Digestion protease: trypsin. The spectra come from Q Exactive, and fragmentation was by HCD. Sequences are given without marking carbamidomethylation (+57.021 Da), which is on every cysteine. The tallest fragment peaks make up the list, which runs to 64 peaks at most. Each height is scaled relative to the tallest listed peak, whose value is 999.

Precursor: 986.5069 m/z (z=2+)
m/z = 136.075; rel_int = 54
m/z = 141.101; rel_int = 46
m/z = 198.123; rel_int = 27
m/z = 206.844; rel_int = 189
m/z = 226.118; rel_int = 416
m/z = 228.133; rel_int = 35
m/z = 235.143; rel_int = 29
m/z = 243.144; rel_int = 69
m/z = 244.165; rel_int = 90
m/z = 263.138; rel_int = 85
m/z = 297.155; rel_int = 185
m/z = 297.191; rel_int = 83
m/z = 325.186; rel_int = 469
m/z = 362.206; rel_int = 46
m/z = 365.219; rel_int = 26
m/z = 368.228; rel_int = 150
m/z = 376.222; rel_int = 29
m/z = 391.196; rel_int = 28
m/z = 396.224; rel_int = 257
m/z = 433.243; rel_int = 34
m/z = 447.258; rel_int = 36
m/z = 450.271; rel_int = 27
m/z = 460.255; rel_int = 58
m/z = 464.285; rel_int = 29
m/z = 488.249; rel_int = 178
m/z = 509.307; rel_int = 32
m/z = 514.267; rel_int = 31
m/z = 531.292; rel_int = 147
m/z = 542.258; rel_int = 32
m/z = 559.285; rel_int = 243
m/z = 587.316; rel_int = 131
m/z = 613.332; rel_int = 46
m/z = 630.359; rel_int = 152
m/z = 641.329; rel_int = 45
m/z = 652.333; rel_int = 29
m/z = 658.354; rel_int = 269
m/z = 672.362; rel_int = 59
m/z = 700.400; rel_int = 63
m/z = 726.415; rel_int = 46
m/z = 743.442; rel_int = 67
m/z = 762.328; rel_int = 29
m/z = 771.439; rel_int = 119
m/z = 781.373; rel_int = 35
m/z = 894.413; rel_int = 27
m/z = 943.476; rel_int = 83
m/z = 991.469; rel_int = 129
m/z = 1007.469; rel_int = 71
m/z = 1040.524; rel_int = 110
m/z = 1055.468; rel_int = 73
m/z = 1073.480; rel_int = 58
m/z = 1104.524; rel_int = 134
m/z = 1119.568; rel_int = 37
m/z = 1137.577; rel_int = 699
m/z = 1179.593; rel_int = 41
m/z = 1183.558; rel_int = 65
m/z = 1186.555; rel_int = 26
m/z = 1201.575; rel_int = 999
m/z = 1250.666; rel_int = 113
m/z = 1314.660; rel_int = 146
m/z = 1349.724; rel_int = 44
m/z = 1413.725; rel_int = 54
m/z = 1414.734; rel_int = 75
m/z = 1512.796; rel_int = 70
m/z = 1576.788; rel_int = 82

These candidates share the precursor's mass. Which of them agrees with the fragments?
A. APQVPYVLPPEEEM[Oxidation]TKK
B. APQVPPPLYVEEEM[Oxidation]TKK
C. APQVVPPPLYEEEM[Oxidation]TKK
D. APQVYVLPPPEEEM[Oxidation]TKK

It's D: APQVYVLPPPEEEM[Oxidation]TKK. Matched b and y ion counts: 7 for A, 5 for B, 7 for C and 13 for D.

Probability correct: 0.99
What each peak is: 136.075 [imm. Y] | 141.101 [a2] | 297.155 [b3] | 325.186 [int(PQV)] | 362.206 [int(VYV)] | 368.228 [a4] | 376.222 [int(YVL)] | 391.196 [int(QVY)] | 396.224 [b4] | 488.249 [int(PQVY)] | 531.292 [a5] | 542.258 [b5-NH3] | 559.285 [b5] | 587.316 [int(PQVYV)] | 630.359 [a6] | 641.329 [b6-NH3] | 652.333 [y5] | 658.354 [b6] | 700.400 [int(PQVYVL)] | 743.442 [a7] | 771.439 [b7] | 781.373 [y6] | 943.476 [y8-CH4SO] | 1007.469 [y8] | 1040.524 [y9-CH4SO] | 1104.524 [y9] | 1137.577 [y10-CH4SO] | 1183.558 [y10-H2O] | 1201.575 [y10] | 1250.666 [y11-CH4SO] | 1314.660 [y11] | 1349.724 [y12-CH4SO] | 1413.725 [y12] | 1414.734 [y12 M+1] | 1512.796 [y13-CH4SO] | 1576.788 [y13]